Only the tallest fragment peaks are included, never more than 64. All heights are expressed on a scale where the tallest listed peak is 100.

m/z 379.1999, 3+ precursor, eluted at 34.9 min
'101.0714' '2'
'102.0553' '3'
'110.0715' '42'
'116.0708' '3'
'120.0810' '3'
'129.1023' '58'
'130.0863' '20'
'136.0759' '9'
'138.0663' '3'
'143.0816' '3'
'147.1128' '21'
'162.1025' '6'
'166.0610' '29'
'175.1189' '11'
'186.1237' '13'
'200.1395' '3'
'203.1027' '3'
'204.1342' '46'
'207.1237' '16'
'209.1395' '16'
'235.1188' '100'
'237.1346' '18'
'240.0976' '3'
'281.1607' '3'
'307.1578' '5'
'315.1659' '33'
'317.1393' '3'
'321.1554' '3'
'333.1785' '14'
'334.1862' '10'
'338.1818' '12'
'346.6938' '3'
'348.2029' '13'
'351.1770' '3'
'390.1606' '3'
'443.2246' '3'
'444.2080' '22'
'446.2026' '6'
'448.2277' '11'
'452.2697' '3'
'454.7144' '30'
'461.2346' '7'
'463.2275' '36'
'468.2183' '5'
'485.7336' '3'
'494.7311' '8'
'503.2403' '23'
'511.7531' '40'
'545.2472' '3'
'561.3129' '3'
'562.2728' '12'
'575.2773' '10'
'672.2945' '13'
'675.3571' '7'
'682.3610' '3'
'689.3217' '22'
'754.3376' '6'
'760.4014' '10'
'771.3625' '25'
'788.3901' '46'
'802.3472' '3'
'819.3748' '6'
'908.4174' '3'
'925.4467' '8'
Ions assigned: 147.11 -> y1, 204.13 -> y2, 333.18 -> y3, 461.23 -> y4, 575.28 -> y5, 689.32 -> y6, 788.39 -> y7, 925.45 -> y8, 463.23 -> y8^2, 511.75 -> y9^2, 348.20 -> b3, 561.31 -> b5, 281.16 -> b5^2, 675.36 -> b6, 338.18 -> b6^2, 129.10 -> y1-H2O, 130.09 -> y1-NH3, 186.12 -> y2-H2O, 315.17 -> y3-H2O, 443.22 -> y4-H2O, 444.21 -> y4-NH3, 672.29 -> y6-NH3, 771.36 -> y7-NH3, 908.42 -> y8-NH3, 454.71 -> y8-NH3^2, 503.24 -> y9-NH3^2, 207.12 -> internal-PH-CO, 209.14 -> internal-HV-CO, 235.12 -> internal-PH, 237.13 -> internal-HV, 334.19 -> internal-PHV, 351.18 -> internal-HVN, 448.23 -> internal-PHVN, 562.27 -> internal-PHVNN, 101.07 -> imm(Q), 102.06 -> imm(E), 110.07 -> imm(H)
Sequence: LPHVNNQEGK
Conf.: 0.99
Monoisotopic mass: 1134.5782 Da; Explained intensity: 84%; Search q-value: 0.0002; Precursor neutral mass: 1134.578 Da; Order not fixed by the main ion series: none

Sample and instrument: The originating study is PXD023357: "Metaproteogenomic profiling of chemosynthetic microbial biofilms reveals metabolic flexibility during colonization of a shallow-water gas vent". Sample details: organism: microbial mat metagenome (Epsilon- and Gammaproteobacteria); material: filamentous microbial biofilm; setting: shallow-water marine gas vent, about 3 m depth; extract: total protein, Laemmli buffer and urea, in-gel trypsin digest; method: label-free nanoLC-MS/MS, C18, Q Exactive HF, data-dependent acquisition. Peptides were produced with trypsin as the protease.